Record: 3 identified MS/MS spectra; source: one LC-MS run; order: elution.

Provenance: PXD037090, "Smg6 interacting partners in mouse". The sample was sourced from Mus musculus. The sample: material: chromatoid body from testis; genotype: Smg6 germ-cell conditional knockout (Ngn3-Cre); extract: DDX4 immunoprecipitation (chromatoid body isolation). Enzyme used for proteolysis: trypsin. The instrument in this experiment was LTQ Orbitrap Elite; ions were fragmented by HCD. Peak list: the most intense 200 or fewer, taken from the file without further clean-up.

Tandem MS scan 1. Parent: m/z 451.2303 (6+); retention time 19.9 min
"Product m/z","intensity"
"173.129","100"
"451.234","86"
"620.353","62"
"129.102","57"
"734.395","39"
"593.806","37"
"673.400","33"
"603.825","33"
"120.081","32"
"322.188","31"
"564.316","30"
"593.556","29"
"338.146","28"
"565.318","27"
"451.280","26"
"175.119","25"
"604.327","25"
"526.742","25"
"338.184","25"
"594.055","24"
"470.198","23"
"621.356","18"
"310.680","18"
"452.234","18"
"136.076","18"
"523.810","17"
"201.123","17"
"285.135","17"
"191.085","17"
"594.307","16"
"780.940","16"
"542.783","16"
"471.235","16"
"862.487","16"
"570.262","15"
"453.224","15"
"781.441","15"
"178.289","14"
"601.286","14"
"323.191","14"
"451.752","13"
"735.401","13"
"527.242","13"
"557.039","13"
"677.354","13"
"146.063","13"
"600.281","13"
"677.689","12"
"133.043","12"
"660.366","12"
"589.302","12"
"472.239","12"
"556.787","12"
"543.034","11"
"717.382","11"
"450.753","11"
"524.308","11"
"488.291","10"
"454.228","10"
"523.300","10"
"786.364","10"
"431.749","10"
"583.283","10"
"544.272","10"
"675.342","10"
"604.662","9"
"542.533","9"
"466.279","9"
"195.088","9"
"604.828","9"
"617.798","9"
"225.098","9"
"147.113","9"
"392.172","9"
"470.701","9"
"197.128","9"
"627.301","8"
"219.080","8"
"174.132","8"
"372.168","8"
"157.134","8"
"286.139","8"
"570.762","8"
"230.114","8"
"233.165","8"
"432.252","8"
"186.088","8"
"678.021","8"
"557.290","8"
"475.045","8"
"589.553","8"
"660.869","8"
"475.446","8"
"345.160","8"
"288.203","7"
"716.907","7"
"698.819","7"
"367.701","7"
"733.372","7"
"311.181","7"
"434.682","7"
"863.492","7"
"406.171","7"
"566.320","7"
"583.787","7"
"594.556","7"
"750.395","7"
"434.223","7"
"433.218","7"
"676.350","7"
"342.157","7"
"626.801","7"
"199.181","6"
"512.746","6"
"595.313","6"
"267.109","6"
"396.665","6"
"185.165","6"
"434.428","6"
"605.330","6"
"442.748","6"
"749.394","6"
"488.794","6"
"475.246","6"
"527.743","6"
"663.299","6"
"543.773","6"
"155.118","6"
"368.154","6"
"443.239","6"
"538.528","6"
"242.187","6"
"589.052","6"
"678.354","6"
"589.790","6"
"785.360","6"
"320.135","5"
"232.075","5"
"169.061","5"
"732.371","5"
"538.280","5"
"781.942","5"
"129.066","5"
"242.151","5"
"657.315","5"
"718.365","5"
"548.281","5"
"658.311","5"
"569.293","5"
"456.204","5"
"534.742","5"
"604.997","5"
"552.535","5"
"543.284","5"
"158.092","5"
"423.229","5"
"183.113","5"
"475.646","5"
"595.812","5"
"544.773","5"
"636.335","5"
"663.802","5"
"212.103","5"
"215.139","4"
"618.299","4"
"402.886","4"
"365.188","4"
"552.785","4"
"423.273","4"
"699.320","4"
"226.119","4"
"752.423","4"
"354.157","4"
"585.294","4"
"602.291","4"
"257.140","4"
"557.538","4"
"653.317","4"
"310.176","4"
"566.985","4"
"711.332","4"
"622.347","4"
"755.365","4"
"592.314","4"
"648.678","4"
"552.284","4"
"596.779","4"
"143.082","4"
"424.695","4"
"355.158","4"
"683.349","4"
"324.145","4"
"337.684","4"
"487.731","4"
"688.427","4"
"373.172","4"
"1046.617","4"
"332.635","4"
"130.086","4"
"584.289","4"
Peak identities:
m/z 175.12: y1 +R
m/z 338.18: y2 +Y
m/z 466.28: y3 +K
m/z 523.30: y4 +G
m/z 620.35: y5 +P
m/z 310.68: y5^2
m/z 734.40: y6 +N
m/z 367.70: y6^2
m/z 862.49: y7 +K
m/z 431.75: y7^2
m/z 488.29: y8^2 +L
m/z 1046.62: y9 +A
m/z 523.81: y9^2
m/z 603.83: y10^2 +C(cam)
m/z 402.89: y10^3
m/z 660.37: y11^2 +I
m/z 716.91: y12^2 +L
m/z 752.42: y13^2 +A
m/z 780.94: y14^2 +G
m/z 677.35: y19^3
m/z 219.08: b2 +MS
m/z 158.09: y1-NH3
m/z 191.09: a2
m/z 242.15: internal GAL
m/z 342.16: internal FGH
m/z 345.16: internal IC(cam)A
m/z 120.08: imm. F
m/z 133.04: imm. C(cam)
m/z 136.08: imm. Y
m/z 311.18: y5^2 iso1
m/z 432.25: y7^2 iso1
m/z 488.79: y8^2 iso1
m/z 524.31: y9^2 iso1
m/z 604.33: y10^2 iso1
m/z 604.83: y10^2 iso2
m/z 605.33: y10^2 iso3
m/z 621.36: y5 iso1
m/z 660.87: y11^2 iso1
m/z 677.69: y19^3 iso1
m/z 678.02: y19^3 iso2
m/z 678.35: y19^3 iso3
m/z 735.40: y6 iso1
m/z 781.44: y14^2 iso1
m/z 781.94: y14^2 iso2
m/z 863.49: y7 iso1
Top candidate: MSIFGHSMGGHGALIC(cam)ALKNPGKYR [99%]
Calculated mass: 2701.3403 Da
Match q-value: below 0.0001
Order taken from the database: M1-S2, I3-H6, S7-H11
Likely co-fragmented peptide: HFSVEGQLEFR, 3+, precursor 450.23. Ions: b2 285.14, y2 322.19, b3 372.17, y3 451.23, b4 471.24, y4 564.32, b5 600.28, y6 749.39, b7 785.36

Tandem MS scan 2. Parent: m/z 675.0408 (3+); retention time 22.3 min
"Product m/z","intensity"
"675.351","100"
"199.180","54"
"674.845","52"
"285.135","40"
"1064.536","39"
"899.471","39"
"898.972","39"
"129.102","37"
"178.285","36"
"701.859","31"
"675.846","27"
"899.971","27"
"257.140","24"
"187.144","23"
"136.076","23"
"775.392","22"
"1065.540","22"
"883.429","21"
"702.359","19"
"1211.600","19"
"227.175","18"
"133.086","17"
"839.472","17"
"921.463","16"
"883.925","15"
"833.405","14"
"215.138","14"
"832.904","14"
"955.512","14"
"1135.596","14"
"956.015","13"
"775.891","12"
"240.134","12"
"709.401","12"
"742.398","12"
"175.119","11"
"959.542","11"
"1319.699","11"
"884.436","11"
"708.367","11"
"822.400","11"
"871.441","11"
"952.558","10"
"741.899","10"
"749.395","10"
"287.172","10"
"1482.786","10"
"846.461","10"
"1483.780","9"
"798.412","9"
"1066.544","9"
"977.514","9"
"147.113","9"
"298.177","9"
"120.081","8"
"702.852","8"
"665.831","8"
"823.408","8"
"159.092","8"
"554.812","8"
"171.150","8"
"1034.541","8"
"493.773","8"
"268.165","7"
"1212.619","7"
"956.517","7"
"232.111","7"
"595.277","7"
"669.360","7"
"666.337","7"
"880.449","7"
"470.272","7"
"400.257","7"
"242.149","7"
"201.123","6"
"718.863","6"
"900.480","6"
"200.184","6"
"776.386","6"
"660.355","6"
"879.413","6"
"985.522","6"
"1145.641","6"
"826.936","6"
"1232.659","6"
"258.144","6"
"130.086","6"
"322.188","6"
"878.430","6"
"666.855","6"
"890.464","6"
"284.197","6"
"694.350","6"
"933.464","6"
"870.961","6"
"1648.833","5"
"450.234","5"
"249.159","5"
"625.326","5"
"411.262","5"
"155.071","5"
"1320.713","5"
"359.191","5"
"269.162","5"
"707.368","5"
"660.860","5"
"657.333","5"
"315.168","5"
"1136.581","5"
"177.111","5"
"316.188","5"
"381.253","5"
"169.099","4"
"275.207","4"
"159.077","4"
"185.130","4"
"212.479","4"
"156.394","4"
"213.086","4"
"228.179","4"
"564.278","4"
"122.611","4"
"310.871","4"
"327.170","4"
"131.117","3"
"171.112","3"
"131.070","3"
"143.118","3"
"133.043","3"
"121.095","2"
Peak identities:
m/z 147.11: y1 +K
m/z 275.21: y2 +K
m/z 709.40: y6
m/z 846.46: y7 +H
m/z 959.54: y8 +L
m/z 1145.64: y10 +SV
m/z 1232.66: y11 +S
m/z 1319.70: y12 +S
m/z 660.36: y12^2
m/z 1482.79: y13 +Y
m/z 741.90: y13^2
m/z 826.94: y15^2 +GI
m/z 898.97: y17^2 +GS
m/z 955.51: y18^2 +L
m/z 227.18: b2 +IL
m/z 284.20: b3 +G
m/z 1064.54: b11
m/z 129.10: y1-H2O
m/z 130.09: y1-NH3
m/z 890.46: y17-NH3^2
m/z 199.18: a2
m/z 669.36: precursor-NH3^3
m/z 240.13: internal LGS-H2O
m/z 258.14: internal LGS
m/z 120.08: imm. F
m/z 136.08: imm. Y
m/z 200.18: a2 iso1
m/z 228.18: b2 iso1
m/z 660.86: y12^2 iso1
m/z 742.40: y13^2 iso1
m/z 899.47: y17^2 iso1
m/z 899.97: y17^2 iso2
m/z 900.48: y17^2 iso3
m/z 956.02: y18^2 iso1
m/z 956.52: y18^2 iso2
m/z 1065.54: b11 iso1
m/z 1066.54: b11 iso2
m/z 1320.71: y12 iso1
m/z 1483.78: y13 iso1
Top candidate: ILGSGIYSSSVLHGMVFKK [99%]
Calculated mass: 2022.0972 Da
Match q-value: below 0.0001
Order taken from the database: G5-I6, S10-V11, G14-F17
Likely co-fragmented peptide: TLTIVDTGIGMTK, 2+, precursor 675.37. Ions: b2 215.14, b3 316.19, y7 707.37, y8 822.40, y9 921.46, y11 1135.60

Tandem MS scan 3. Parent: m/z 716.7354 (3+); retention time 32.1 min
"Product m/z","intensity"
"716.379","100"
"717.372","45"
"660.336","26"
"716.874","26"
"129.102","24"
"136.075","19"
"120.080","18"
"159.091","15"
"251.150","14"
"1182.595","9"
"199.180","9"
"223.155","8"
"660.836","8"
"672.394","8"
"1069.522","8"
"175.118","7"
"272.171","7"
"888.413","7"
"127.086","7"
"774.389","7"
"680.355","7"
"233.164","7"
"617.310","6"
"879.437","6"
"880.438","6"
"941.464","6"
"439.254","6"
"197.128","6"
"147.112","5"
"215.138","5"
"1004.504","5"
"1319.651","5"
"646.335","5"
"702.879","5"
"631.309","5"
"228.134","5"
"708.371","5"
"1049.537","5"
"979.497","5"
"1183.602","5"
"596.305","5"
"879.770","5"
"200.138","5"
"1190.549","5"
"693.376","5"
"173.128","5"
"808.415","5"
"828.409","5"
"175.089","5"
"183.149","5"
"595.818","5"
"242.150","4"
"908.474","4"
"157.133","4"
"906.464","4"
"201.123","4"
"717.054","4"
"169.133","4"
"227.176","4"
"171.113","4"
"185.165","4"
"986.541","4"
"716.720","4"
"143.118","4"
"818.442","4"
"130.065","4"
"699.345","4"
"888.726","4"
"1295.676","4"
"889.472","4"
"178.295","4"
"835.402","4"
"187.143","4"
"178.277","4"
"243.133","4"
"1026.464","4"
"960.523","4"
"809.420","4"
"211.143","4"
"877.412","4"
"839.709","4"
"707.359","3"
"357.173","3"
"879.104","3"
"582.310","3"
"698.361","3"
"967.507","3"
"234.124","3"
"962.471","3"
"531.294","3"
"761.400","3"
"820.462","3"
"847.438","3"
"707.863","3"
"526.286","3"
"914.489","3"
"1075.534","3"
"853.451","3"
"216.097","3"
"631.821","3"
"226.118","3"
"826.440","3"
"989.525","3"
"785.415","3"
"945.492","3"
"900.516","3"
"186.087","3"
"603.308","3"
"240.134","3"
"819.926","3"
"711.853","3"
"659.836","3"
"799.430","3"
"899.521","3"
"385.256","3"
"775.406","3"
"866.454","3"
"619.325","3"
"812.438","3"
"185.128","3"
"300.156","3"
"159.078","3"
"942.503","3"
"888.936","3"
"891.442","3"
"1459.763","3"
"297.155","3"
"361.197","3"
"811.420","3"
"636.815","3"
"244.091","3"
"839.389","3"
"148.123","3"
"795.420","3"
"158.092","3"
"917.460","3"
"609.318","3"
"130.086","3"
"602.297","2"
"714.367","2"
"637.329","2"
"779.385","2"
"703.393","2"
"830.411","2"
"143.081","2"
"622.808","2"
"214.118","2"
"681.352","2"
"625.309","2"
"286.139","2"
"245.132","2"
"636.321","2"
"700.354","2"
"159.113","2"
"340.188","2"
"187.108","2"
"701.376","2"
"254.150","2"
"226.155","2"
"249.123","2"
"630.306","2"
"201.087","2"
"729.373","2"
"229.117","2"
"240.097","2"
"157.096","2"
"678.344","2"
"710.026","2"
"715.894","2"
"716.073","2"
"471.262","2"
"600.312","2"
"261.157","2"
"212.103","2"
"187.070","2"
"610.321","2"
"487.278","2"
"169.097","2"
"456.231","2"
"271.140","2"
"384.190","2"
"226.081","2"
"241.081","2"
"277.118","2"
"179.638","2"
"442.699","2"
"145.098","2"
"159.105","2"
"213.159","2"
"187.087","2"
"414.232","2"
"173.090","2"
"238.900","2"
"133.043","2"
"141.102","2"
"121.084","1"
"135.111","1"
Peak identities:
m/z 175.12: y1 +R
m/z 272.17: y2 +P
m/z 385.26: y3 +I
m/z 899.52: y8
m/z 215.14: b2 +TL
m/z 1049.54: b9
m/z 158.09: y1-NH3
m/z 714.37: y13-NH3^2
m/z 197.13: b2-H2O
m/z 680.36: b12-H2O^2
m/z 1459.76: b13-NH3
m/z 187.14: a2
m/z 120.08: imm. F
m/z 121.08: imm. F iso1
Top candidate: TLKLTFESELSQVSSIIPR [90%]
Calculated mass: 2147.1838 Da
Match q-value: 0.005
Order taken from the database: T1-L2, K3-E9, L10-S11, Q12-I16